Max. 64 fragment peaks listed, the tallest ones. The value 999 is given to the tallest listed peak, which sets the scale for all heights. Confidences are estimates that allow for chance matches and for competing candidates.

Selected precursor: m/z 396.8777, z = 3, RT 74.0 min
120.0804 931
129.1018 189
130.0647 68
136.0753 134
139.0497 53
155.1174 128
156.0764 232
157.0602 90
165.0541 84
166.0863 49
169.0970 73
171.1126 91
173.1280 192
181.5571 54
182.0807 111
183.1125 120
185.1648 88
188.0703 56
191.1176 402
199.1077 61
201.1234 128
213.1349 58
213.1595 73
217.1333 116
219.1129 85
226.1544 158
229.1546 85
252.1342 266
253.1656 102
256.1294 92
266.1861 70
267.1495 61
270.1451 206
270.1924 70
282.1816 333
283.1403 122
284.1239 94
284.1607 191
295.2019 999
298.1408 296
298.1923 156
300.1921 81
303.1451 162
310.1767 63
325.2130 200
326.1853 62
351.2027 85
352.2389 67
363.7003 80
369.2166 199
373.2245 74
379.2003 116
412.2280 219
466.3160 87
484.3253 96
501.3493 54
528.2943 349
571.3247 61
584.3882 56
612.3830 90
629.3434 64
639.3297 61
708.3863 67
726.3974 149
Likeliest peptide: AFFPPTPKFH [near certain]
Mods: none
Theoretical neutral mass: 1187.6128 Da
Precursor error: -1.3 ppm
Explained intensity: 30%
From protein: Rho GTPase-activating protein 39 (ARHGAP39, Q9C0H5)
Position in protein: 813-822
Taxon: Homo sapiens
Observed mass: 1187.611 Da
Annotated peaks:
  120.0804 Imm-F
  156.0764 y1
  191.1176 a2
  219.1129 b2
  303.1451 y2
  363.7003 y6(2+)
  373.2245 int(PKF)
  412.2280 y7(2+)
  528.2943 y4
  571.3247 int(PTPKF)
  629.3434 y5
  708.3863 y6-H2O
  726.3974 y6

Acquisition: Sample origin: Homo sapiens. The proteins were cleaved with chymotrypsin. Instrument used: Orbitrap Eclipse. Fragmentation used: HCD.